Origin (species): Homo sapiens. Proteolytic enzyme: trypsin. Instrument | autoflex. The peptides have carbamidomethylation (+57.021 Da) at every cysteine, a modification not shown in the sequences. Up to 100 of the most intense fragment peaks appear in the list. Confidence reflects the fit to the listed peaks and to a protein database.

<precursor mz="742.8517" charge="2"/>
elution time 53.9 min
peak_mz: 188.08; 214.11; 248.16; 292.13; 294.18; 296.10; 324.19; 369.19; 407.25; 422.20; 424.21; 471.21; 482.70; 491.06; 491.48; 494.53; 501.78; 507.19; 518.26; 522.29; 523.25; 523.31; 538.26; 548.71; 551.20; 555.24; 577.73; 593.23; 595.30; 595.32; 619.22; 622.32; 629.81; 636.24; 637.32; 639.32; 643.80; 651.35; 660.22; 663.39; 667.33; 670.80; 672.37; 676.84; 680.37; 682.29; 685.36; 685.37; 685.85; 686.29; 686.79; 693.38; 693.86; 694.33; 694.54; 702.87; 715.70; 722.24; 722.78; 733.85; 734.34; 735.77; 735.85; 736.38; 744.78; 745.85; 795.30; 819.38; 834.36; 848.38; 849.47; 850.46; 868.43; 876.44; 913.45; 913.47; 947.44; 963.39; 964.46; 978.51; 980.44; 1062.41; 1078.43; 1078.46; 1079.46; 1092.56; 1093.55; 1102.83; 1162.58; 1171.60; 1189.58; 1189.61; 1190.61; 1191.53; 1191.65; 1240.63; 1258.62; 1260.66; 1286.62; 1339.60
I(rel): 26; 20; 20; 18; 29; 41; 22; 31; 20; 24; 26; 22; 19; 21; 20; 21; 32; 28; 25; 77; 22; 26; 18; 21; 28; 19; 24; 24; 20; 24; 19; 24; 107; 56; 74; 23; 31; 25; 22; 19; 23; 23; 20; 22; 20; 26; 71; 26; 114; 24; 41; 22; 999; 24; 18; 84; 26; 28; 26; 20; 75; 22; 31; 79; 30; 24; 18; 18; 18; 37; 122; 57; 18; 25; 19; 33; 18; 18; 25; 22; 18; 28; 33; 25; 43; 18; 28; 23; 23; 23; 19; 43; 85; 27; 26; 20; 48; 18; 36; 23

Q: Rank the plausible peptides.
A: KS[Phospho]PNELVDDLFK
Certainty: 99%

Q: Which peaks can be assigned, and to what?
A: y2 294.18, b2 296.10, b4 507.19, y4 522.29, b5-H3PO4 538.26, y10²⁺ 595.30, b5-NH3 619.22, y11-H3PO4²⁺ 629.81, b5 636.24, y5 637.32, b6-H3PO4 651.35, prec-H3PO4²⁺ 693.86, prec-H2O²⁺ 733.85, prec-NH3²⁺ 734.34, y6 736.38, b7 848.38, y7 849.47, y8 978.51, b9 1078.46, y9 1092.56, b10-H3PO4 1093.55, y10-H2O 1171.60, y10 1189.61, b10 1191.53, b11-H3PO4 1240.63, y11-H3PO4 1258.62, y11-NH3 1339.60

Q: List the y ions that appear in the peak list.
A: y2, y4, y5, y6, y7, y8, y9 and y10.

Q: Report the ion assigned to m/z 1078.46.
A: The annotation at m/z 1078.46 is b9, which stands for the first 9 residues (KSPNELVDD), charge 1+.

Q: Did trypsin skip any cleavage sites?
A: 1, located after K1.

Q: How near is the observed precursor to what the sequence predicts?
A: -4.8 ppm, based on a calculated m/z of 742.8553.